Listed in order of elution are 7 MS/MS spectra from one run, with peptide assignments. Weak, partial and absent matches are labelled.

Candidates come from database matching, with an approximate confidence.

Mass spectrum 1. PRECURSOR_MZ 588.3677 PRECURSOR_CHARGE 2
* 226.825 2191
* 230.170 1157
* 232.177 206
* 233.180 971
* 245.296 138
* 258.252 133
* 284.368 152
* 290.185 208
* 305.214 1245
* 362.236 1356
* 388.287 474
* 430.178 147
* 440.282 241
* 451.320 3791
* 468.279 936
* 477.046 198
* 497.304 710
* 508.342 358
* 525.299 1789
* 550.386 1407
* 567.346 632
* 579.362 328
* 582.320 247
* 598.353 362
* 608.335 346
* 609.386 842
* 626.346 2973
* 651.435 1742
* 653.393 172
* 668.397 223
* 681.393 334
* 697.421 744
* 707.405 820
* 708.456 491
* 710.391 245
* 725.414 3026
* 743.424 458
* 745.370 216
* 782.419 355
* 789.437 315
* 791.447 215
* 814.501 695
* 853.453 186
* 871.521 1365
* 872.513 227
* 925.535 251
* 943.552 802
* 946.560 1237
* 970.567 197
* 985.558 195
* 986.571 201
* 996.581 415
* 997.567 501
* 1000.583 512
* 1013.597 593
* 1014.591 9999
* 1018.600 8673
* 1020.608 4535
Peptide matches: {"(ac)-ILGLQTGK(tmtpro)": "80%"}
Observed mass: 1174.721 Da
Peak labels: whole tag (305.214) | y1 (451.320) | y2 (508.342) | b5 (567.346) | prec-H2O++ (579.362) | y3 (609.386) | b6 (668.397) | a7 (697.421) | b7-H2O (707.405) | b7 (725.414)

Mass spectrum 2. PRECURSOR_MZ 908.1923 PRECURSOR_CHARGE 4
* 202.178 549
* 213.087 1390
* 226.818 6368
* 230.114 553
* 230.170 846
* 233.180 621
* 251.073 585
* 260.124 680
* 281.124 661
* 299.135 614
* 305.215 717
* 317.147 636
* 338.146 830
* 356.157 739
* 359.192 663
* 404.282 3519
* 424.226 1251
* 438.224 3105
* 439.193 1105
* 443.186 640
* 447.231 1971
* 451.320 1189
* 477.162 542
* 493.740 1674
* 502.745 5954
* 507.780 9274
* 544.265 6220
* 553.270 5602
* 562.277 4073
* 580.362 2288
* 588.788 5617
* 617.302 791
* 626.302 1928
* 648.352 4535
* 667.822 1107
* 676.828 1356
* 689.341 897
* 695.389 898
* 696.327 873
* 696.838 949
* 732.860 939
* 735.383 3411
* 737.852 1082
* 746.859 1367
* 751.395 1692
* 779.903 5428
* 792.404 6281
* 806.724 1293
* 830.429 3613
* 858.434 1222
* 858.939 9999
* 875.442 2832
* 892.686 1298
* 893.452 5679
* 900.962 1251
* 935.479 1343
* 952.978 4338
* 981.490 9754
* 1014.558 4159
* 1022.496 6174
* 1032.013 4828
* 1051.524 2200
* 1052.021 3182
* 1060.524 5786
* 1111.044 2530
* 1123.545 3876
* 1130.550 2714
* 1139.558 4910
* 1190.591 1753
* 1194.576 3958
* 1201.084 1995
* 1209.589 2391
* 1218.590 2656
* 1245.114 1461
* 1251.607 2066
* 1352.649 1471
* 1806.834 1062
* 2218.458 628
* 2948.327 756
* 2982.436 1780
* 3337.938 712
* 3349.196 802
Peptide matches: {"(tmtpro)-VEDSGTETAGTGTGTGSTGTGGTTIDYRDEK(tmtpro)": "99%"}
Modifications: a TMTpro tag on the N-terminus and a TMTpro tag on K31
Source protein: Uncharacterized protein (Bd2212, Q6ML11)
Protein's organism: Bdellovibrio bacteriovorus
Observed mass: 3628.740 Da
Peak labels: internal-TAG (230.114) | internal-TGT (260.124) | whole tag (305.215) | internal-GTGT (317.147) | b1 (404.282) | y1 (451.320) | y5++ (507.780) | y2 (580.362) | b3 (648.352) | y3 (695.389) | b4 (735.383) | y10++ (751.395) | y11++ (779.903) | b5 (792.404) | y12++ (830.429) | y13++ (858.939) | b6-H2O (875.442) | b6 (893.452) | y15++ (952.978) | y16++ (981.490) | y5 (1014.558) | b7 (1022.496) | y17++ (1032.013) | y18-H2O++ (1051.524) | y18-H2O++ M+1 (1052.021) | y18++ (1060.524) | y19++ (1111.044) | b8 (1123.545) | y20-H2O++ (1130.550) | y20++ (1139.558) | b9 (1194.576) | y22-H2O++ (1209.589) | y22++ (1218.590) | y23-H2O++ (1245.114) | b10 (1251.607) | b11 (1352.649)

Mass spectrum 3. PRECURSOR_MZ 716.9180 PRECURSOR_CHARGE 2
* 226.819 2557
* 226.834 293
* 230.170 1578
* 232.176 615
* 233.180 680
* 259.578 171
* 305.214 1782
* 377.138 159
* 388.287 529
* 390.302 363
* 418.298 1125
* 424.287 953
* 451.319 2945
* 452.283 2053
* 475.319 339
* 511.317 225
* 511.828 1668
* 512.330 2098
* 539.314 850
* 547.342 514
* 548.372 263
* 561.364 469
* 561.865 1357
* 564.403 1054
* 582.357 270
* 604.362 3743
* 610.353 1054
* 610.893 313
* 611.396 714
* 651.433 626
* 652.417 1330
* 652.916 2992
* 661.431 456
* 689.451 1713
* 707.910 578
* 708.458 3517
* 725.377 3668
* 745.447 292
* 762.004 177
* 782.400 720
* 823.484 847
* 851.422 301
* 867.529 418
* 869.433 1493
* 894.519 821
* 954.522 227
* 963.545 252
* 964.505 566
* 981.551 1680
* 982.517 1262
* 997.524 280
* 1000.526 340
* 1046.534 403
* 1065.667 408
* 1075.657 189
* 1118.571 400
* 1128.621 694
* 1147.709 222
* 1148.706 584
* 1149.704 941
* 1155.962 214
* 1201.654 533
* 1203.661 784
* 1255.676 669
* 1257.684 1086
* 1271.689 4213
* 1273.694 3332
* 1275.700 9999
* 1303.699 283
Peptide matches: {"(tmtpro)-FSADGSLK(tmtpro)": "99%"}
Modifications: a TMTpro tag on the N-terminus and a TMTpro tag on K8
Source protein: DNA mismatch repair protein MutS (mutS, Q6MLQ3)
Protein's organism: Bdellovibrio bacteriovorus
Observed mass: 1431.821 Da
Peak labels: whole tag (305.214) | a1 (424.287) | y1 (451.319) | b1 (452.283) | a2 (511.317) | b2 (539.314) | y2 (564.403) | a3 (582.357) | b3 (610.353) | y3 (651.433) | prec-H2O++ (707.910) | y4 (708.458) | b4 (725.377) | b5 (782.400) | y5 (823.484) | b6-H2O (851.422) | b6 (869.433) | y6 (894.519) | a7 (954.522) | y7-H2O (963.545) | b7-H2O (964.505) | y7 (981.551) | b7 (982.517)

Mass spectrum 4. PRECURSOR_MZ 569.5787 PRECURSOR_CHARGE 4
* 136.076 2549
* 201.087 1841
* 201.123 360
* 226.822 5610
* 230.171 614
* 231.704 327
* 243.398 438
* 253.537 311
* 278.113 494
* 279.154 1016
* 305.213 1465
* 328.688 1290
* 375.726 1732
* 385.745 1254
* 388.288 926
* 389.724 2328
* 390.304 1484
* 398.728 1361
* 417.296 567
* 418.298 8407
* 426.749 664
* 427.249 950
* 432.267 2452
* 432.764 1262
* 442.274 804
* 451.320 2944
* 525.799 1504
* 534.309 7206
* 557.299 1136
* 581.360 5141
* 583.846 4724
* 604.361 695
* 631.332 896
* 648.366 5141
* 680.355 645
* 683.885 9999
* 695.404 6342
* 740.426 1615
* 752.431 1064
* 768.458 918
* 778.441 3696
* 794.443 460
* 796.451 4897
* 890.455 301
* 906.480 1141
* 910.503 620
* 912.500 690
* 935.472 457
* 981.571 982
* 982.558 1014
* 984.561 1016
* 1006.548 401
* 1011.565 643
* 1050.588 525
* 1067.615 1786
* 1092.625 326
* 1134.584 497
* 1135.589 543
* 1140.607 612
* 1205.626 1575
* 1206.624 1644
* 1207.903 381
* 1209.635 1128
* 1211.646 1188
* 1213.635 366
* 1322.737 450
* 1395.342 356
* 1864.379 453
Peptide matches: {"(tmtpro)-IYNTLAEVPAEYRK(tmtpro)": "99%"}
Modifications: a TMTpro tag on the N-terminus and a TMTpro tag on K14
Source protein: CoA-binding domain-containing protein (Bd3659, Q6MH94)
Protein's organism: Bdellovibrio bacteriovorus
Observed mass: 2274.286 Da
Peak labels: imm(Y) (136.076) | internal-AE (201.087) | internal-YN (278.113) | whole tag (305.213) | y3++ (385.745) | a1 (390.304) | b1 (418.298) | y1 (451.320) | y6-NH3++ (525.799) | y6++ (534.309) | b2 (581.360) | y7++ (583.846) | y8++ (648.366) | y9++ (683.885) | b3 (695.404) | y10++ (740.426) | a4 (768.458) | b4-H2O (778.441) | b4 (796.451) | y6-NH3 (1050.588) | y6 (1067.615)

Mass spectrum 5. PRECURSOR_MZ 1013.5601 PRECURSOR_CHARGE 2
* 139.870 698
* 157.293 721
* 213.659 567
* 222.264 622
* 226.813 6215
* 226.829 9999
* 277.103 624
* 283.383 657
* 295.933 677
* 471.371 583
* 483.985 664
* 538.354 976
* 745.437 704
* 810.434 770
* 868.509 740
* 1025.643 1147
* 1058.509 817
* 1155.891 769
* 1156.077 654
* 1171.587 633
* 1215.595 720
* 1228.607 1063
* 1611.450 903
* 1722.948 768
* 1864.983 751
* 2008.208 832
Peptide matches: {"(tmtpro)-EEQFYGLGFLSK(tmtpro)": "90%"}
Modifications: a TMTpro tag on the N-terminus and a TMTpro tag on K12
Source protein: Uncharacterized protein (Bd1319, Q6MND9)
Protein's organism: Bdellovibrio bacteriovorus
Observed mass: 2025.106 Da
Peak labels: y2 (538.354) | y7 (1025.643) | b6 (1058.509) | b7 (1171.587) | b8 (1228.607)

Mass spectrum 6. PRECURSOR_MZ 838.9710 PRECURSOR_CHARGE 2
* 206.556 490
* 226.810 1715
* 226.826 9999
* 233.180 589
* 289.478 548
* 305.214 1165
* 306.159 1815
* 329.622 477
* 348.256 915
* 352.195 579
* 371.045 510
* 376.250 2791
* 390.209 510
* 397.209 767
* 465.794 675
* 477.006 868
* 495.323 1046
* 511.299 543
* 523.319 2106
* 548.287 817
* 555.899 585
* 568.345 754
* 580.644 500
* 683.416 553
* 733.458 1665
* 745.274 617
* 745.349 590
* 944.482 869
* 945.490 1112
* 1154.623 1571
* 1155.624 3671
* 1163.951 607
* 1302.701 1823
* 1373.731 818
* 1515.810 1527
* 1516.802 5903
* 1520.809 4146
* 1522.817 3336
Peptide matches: {"(tmtpro)-AFPLPVAEIEMR": "90%"}
Modifications: a TMTpro tag on the N-terminus
Source protein: Uncharacterized protein (Bd1555, Q6MMR8)
Protein's organism: Bdellovibrio bacteriovorus
Observed mass: 1675.927 Da
Peak labels: whole tag (305.214) | y2 (306.159) | a1 (348.256) | b1 (376.250) | internal-PVAE (397.209) | a2 (495.323) | b2 (523.319) | y4 (548.287) | b4 (733.458) | y8 (944.482) | y10 (1154.623)

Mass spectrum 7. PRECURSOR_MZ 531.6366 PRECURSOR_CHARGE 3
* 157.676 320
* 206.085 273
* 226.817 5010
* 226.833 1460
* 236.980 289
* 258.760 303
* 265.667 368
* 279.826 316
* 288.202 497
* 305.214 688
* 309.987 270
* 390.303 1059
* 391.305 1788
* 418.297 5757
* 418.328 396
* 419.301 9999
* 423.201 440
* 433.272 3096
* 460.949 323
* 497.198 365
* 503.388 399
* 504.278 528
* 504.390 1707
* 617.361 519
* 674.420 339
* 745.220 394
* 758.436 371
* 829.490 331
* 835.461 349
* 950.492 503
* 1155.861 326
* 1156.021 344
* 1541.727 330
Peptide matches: {"(tmtpro)-QPLDAFLSELR": "90%"}
Modifications: a TMTpro tag on the N-terminus
Source protein: Uncharacterized protein (Bd2429, Q6MKG4)
Protein's organism: Bdellovibrio bacteriovorus
Observed mass: 1591.888 Da
Peak labels: y2 (288.202) | whole tag (305.214) | b1 (433.272) | y4 (504.278) | y5 (617.361) | b4 (758.436) | y7 (835.461) | y8 (950.492)

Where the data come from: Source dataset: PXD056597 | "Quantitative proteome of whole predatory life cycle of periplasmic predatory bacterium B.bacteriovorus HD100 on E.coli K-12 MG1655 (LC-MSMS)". The sample was sourced from Bdellovibrio bacteriovorus HD100. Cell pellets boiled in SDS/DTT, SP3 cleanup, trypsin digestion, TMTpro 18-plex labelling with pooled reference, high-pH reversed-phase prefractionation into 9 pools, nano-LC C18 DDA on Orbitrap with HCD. Sample conditions: strain: HD100 and K-12 MG1655; material: cell pellet; genotype: wild type; medium: Ca/HEPES buffer. Protein cleavage by trypsin. MS instrument: Orbitrap Fusion Lumos.